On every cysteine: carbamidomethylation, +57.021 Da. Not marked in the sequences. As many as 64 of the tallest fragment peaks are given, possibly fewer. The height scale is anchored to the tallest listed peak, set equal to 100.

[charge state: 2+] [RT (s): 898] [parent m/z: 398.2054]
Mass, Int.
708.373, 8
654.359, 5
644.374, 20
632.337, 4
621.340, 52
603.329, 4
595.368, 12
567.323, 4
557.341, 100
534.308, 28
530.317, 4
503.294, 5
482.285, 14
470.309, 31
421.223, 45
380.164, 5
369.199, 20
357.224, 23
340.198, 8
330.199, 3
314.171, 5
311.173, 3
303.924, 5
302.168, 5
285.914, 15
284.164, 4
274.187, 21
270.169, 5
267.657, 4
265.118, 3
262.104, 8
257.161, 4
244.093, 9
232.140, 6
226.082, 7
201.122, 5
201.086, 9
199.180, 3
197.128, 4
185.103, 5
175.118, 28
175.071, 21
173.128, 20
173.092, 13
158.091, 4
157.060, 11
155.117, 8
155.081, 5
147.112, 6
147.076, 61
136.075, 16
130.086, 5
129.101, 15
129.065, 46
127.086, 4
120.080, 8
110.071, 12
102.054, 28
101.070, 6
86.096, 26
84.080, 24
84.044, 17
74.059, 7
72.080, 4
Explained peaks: {"175.12": "y1", "274.19": "y2", "421.22": "y3", "534.31": "y4", "267.66": "y4^2", "621.34": "y5", "311.17": "y5^2", "708.37": "y6", "175.07": "b2", "262.10": "b3", "158.09": "y1-NH3", "257.16": "y2-NH3", "357.22": "y3-CH4SO", "470.31": "y4-CH4SO", "557.34": "y5-CH4SO", "603.33": "y5-H2O", "302.17": "y5-H2O^2", "644.37": "y6-CH4SO", "157.06": "b2-H2O", "244.09": "b3-H2O", "147.08": "a2", "72.08": "Imm-V", "86.10": "Imm-L/I"}
Call: SSSLM[Oxidation]VR
Confidence: secure
Next best: -
PTMs: oxidation on M5
Source protein: DNA-directed RNA polymerase subunit beta'' (rpoC2, P12227)
Residues: 471-477
Neutral mass: 794.396 Da
Order not fixed by the main ion series: none

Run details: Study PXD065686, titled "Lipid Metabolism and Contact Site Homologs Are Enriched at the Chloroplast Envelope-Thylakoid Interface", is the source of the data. The sample is from Lathyrus oleraceus. Conditions of this sample: material: chloroplast membrane fraction; extract: sucrose gradient membrane fraction, in-gel tryptic digest. The enzyme used for digestion was trypsin. Instrument = Orbitrap Eclipse.